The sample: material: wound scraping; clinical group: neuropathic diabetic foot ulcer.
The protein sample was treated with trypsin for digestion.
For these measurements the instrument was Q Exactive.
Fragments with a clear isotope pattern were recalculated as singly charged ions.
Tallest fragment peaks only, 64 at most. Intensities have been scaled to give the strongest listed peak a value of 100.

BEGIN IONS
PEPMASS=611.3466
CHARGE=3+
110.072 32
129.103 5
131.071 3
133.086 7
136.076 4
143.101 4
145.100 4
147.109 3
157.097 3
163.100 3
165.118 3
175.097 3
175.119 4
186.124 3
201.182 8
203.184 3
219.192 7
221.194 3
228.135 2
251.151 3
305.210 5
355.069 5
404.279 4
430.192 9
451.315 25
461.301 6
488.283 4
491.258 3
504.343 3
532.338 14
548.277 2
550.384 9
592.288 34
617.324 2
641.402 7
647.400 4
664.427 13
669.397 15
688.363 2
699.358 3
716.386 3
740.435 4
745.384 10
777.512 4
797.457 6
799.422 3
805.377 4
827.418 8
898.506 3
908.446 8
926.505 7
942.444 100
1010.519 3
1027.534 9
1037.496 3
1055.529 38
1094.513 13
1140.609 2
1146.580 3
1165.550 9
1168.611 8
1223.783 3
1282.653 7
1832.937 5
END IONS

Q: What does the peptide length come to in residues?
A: Peptide length = 12 residues.

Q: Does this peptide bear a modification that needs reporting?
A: Yes, list an iTRAQ 8-plex tag on K12.

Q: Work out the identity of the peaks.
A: 110.072 -> imm H, 136.076 -> imm Y, 228.135 -> internal LN, 251.151 -> b2, 451.315 -> y1, 550.384 -> y2, 647.400 -> y3-NH3, 664.427 -> y3, 699.358 -> b5, 777.512 -> y4, 799.422 -> a6, 827.418 -> b6, 942.444 -> b7, 1027.534 -> a8, 1055.529 -> b8, 1140.609 -> a9, 1168.611 -> b9, 1282.653 -> b10

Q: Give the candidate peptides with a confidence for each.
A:
- HLREYQDLLNVK[iTRAQ8plex] - 99%

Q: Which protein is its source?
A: Alpha-internexin (INA, Q16352), residues 375 to 386 (other genes whose proteins hold it: 3).

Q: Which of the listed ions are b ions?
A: b2, b5, b6, b7, b8, b9 and b10.

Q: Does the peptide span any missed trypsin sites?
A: Cleavage was missed after R3, for a total of 1.